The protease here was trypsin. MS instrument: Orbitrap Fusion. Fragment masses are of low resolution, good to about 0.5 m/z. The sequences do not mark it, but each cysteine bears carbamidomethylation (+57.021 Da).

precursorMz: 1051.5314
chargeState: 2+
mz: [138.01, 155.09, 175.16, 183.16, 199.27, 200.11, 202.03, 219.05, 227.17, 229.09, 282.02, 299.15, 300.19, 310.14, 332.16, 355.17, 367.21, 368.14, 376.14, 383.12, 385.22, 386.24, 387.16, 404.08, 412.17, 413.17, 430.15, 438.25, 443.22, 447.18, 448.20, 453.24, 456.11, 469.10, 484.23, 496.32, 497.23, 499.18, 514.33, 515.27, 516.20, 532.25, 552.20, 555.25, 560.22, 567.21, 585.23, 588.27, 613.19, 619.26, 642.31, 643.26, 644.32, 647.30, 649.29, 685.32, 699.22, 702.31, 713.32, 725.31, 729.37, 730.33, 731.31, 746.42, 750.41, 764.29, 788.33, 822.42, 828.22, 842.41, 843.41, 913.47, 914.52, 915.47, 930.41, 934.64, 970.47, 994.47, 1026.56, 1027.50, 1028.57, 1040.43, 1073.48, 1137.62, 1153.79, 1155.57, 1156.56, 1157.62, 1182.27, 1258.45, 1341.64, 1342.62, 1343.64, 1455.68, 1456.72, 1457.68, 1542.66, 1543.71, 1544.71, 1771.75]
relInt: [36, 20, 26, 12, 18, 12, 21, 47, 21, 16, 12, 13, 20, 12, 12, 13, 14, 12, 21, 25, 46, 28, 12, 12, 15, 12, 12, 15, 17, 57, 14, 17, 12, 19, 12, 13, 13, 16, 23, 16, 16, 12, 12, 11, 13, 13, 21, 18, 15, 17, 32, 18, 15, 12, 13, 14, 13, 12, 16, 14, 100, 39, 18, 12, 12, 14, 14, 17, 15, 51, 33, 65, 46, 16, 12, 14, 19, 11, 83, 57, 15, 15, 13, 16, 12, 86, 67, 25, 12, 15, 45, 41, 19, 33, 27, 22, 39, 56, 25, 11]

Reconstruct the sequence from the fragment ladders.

Precursor at m/z 1051.5314 and 2+, hence neutral mass 2101.048 Da.

Take water plus a proton (19.018) as the start and read the y series from the C-terminus:
y1 175.16: +156.14 = R
y3 385.22: +210.06 = a mass that would fit L/I + P
y4 514.33: +129.11 = E
y5 585.23: +70.90 = A
y6 642.31: +57.08 = G
y7 729.37: +87.06 = S
y8 842.41: +113.04 = L/I
y9 913.47: +71.06 = A
y10 1026.56: +113.09 = L/I
y11 1155.57: +129.01 = E
y12 1341.64: +186.07 = W
y13 1455.68: +114.04 = N
y14 1542.66: +86.98 = S
Last y ion to whole peptide (MH+): 559.40 = a gap, left open

From a start of one proton (1.007), the b ions read from the N-terminal end:
b2 219.05: +218.04 = a mass that would fit A + F, or A + M(+15.99), or M + S
b3 332.16: +113.11 = L/I
b4 447.18: +115.02 = D
b5 560.22: +113.04 = L/I
b6 647.30: +87.08 = S

These singly charged ions give only part of the sequence: [218.04]LDLSNWELALSGAE[210.06]R. Leu and Ile weigh the same, so both are written L.

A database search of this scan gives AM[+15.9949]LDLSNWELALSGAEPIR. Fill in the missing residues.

Gap 218.04 -> AM[+15.9949] (218.073)
Gap 210.06 -> PI (210.137)
Total: 2101.051 Da calculated, 2101.048 Da from the precursor.

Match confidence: very high
Assigned peaks: y1 at 175.16, b2 at 219.05, b3 at 332.16, y3-H2O at 367.21, y3 at 385.22, b4 at 447.18, b4 isotope at 448.20, y4 at 514.33, a5 at 532.25, b5 at 560.22, y5 at 585.23, a6 at 619.26, y6 at 642.31, y6 isotope at 643.26, b6 at 647.30, y7 at 729.37, y7 isotope at 730.33, y8 at 842.41, y8 isotope at 843.41, y9 at 913.47, y9 isotope at 914.52, b8-NH3 at 930.41, y10 at 1026.56, y10 isotope at 1027.50, y11-H2O at 1137.62, y11 at 1155.57, y11 isotope at 1156.56, y12 at 1341.64, y12 isotope at 1342.62, y13 at 1455.68, y13 isotope at 1456.72, y14 at 1542.66